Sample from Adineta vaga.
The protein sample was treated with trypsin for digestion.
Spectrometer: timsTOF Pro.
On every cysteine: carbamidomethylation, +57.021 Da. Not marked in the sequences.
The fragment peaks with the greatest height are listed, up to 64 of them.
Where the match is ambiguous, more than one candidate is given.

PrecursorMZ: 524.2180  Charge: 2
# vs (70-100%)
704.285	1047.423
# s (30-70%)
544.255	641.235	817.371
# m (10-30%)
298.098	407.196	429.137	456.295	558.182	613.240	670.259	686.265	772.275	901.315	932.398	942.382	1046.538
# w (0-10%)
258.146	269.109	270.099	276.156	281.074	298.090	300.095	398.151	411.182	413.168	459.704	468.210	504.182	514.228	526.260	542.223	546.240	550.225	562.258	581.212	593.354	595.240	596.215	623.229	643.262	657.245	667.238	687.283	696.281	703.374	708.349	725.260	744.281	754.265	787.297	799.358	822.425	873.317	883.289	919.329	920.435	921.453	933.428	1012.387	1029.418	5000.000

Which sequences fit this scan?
{"DDLCHMEK": 0.99}

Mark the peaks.
y2	276.156
y3	407.196
y4	544.255
y5	704.285
y6	817.371
y7	932.398
b5	641.235
b6	772.275
b7	901.315
y2-H2O	258.146
y6-H2O	799.358
b5-H2O	623.229
b6-H2O	754.265
a5	613.240
a6	744.281
prec	1047.423
CH internal	298.098
HME internal	398.151
LCH internal	411.182
CHM internal	429.137
LCHM internal	542.223
CHME internal	558.182

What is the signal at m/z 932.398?
m/z 932.398 is identified as y7, representing the last 7 residues (DLCHMEK), charge 1+.

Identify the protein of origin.
Protein FAM98A (XAT740_LOCUS16309, A0A814LA04, Adineta ricciae), residues 278 to 285 (shared; other genes: 7).

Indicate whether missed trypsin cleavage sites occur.
No site was missed.

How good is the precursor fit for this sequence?
By calculation the m/z is 524.2153, which means an error of +5.1 ppm.